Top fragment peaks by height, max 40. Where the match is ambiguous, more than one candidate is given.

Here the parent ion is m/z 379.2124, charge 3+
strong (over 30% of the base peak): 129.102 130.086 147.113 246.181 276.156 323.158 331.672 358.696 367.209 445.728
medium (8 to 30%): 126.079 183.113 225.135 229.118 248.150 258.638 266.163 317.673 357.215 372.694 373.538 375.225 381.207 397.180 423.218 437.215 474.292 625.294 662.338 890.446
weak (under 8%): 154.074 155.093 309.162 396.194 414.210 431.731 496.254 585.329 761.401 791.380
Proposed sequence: HKPGGGQVEVK
Assignment confidence: 99%
Mods: none | Calculated monoisotopic mass: 1134.6146 Da | Precursor mass error: +0.7 ppm | Share of listed intensity explained: 75% | Bond coverage: 5 of 10 | Organism: Homo sapiens | Precursor neutral mass: 1134.615 Da | Cleavage: one end was not made by the enzyme | Order not shown by the fragments: H1-K2, P3-Q7
Labelled peaks: 129.102 -> y1-H2O, 147.113 -> y1, 130.086 -> y1-NH3, 246.181 -> y2, 331.672 -> b7++, 323.158 -> b7-NH3++, 445.728 -> b9++, 381.207 -> b8++, 266.163 -> b2, 662.338 -> b7, 474.292 -> y4, 372.694 -> b8-NH3++, 373.538 -> p-NH3+++, 437.215 -> b9-NH3++, 357.215 -> y3-H2O, 229.118 -> int. VE, 890.446 -> b9, 375.225 -> y3, 397.180 -> int. PGGGQ, 258.638 -> b6-H2O++, 248.150 -> b2-H2O, 496.254 -> int. PGGGQV, 761.401 -> b8, 585.329 -> y5-NH3

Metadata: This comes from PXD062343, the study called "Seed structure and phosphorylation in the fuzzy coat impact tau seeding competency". Taxon: Homo sapiens. The study asks how tau filament core structure and phosphorylation of the disordered fuzzy coat affect tau seeding in primary neurons and mice. For the proteomics part, tau was phosphorylated in vitro with single kinases (CK1 delta, GSK3 beta, SAPK4) or a combination of all three. Excised gel bands were analysed by LC-MS/MS to map phosphorylation sites against untreated tau, with one run per treatment. Sample conditions: treatment: SAPK4 (MAPK13) kinase. enzyme=trypsin. Setup: Orbitrap Exploris 480, HCD.